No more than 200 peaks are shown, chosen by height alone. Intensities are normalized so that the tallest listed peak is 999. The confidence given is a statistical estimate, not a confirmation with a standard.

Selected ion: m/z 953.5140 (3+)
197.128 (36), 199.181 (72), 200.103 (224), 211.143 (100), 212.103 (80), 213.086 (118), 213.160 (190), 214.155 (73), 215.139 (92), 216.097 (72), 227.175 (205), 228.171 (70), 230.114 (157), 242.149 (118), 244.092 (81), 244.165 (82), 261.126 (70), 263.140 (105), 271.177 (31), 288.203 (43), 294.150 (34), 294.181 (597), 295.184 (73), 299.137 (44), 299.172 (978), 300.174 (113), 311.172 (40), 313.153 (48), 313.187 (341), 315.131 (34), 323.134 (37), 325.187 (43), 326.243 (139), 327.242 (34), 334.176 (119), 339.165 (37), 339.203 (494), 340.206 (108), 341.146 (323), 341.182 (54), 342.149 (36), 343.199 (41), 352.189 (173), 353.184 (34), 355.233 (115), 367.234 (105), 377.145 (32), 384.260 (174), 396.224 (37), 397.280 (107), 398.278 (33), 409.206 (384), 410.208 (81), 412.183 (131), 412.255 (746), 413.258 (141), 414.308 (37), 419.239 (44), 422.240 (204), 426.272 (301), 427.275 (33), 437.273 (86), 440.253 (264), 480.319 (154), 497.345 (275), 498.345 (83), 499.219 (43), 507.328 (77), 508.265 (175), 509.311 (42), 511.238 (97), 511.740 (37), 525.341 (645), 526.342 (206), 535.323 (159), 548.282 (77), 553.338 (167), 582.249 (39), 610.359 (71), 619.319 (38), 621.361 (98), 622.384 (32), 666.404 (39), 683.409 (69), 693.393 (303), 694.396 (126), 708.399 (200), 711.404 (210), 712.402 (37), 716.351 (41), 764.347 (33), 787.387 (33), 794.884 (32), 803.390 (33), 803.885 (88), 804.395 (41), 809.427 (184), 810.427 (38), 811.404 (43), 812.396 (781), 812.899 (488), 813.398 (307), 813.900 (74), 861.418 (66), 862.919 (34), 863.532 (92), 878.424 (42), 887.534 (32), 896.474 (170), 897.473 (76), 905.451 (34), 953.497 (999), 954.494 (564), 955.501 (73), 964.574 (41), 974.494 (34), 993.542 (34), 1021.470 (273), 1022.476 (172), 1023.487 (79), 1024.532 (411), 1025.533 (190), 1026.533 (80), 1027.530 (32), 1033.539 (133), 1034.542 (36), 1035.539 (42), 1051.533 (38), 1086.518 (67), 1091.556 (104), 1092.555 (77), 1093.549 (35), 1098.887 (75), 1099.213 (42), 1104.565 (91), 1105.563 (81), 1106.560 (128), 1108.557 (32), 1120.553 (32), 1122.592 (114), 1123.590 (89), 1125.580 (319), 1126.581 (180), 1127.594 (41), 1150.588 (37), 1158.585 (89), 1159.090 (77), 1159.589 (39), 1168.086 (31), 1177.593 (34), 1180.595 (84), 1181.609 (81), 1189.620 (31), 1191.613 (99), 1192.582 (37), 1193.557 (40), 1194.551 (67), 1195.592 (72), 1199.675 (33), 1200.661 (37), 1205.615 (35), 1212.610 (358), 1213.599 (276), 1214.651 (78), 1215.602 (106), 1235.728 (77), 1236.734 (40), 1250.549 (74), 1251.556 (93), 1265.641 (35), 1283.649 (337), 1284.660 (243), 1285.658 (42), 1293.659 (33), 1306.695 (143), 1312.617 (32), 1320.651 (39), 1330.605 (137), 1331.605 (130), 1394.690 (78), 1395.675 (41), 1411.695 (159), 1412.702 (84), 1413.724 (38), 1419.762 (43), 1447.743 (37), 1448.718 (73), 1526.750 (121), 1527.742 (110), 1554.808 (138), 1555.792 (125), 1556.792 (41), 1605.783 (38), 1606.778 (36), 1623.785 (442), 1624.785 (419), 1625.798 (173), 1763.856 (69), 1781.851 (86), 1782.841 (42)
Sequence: VAQLLPLQTLGTPDQASTAGSTSLVDFK (prob. 99%)
Elemental formula: C126H208N32O43 | Calculated monoisotopic mass: 2857.5073 Da | Error: +4.5 ppm | Share of listed intensity explained: 62% | Bond coverage: 20 of 27 | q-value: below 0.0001 | Taxon: Myxococcus xanthus | Neutral mass: 2857.520 Da
Annotation: 197.128: TL-18 internal, 199.181: LL-28 internal, 200.103: AQ internal, 211.143: LP internal, 212.103: QT-18 internal, 213.086: PD internal, 213.160: LV internal, 214.155: QL-28 internal, 215.139: TL internal, 216.097: AGS internal, 227.175: LL internal, 230.114: QT internal, 242.149: QL internal, 244.092: DQ internal, 271.177: a_3, 294.181: y_2, 295.184: y_2+i, 299.172: b_3, 300.174: b_3+i, 313.187: AQL internal, 315.131: DQA internal, 325.187: LQT-18 internal, 339.203: PLQ internal, 340.206: PLQ internal+i, 341.146: PDQ internal, 342.149: PDQ internal+i, 343.199: LQT internal, 355.233: QLL internal, 384.260: a_4, 396.224: y_7-18(2+), 409.206: y_3, 410.208: y_3+i, 412.183: PDQA internal, 412.255: b_4, 413.258: b_4+i, 426.272: AQLL internal, 427.275: AQLL internal+i, 440.253: PLQT internal, 497.345: a_5, 498.345: a_5+i, 507.328: b_5-18, 525.341: b_5, 526.342: b_5+i, 553.338: PLQTL internal, 610.359: PLQTLG internal, 621.361: y_5, 622.384: b_6, 708.399: y_6, 803.390: y_16-18(2+), 803.885: y_16-17(2+), 812.396: y_16(2+), 812.899: y_16(2+)+i, 813.398: y_16(2+)+2i, 813.900: y_16(2+)+3i, 862.919: y_17(2+), 863.532: b_8, 896.474: y_8, 897.473: y_8+i, 964.574: b_9, 1024.532: y_10, 1025.533: y_10+i, 1026.533: y_10+2i, 1027.530: y_10+3i, 1108.557: y_11-17, 1125.580: y_11, 1126.581: y_11+i, 1127.594: y_11+2i, 1158.585: y_23-18(2+), 1159.090: y_23-18(2+)+i, 1159.589: y_23-18(2+)+2i, 1195.592: y_12-17, 1212.610: y_12, 1235.728: b_12, 1236.734: b_12+i, 1265.641: y_13-18, 1283.649: y_13, 1284.660: y_13+i, 1285.658: y_13+2i, 1394.690: y_14-17, 1411.695: y_14, 1412.702: y_14+i, 1526.750: y_15, 1527.742: y_15+i, 1605.783: y_16-18, 1606.778: y_16-18+i, 1623.785: y_16, 1624.785: y_16+i, 1625.798: y_16+2i, 1763.856: y_18-18, 1781.851: y_18, 1782.841: y_18+i

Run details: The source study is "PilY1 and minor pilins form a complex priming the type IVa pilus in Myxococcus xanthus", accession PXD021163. In terms of species, the sample is from Myxococcus xanthus DK 1622. Sample conditions: strain: DK1622 derivative. The protein sample was treated with trypsin for digestion. Which instrument? Q Exactive.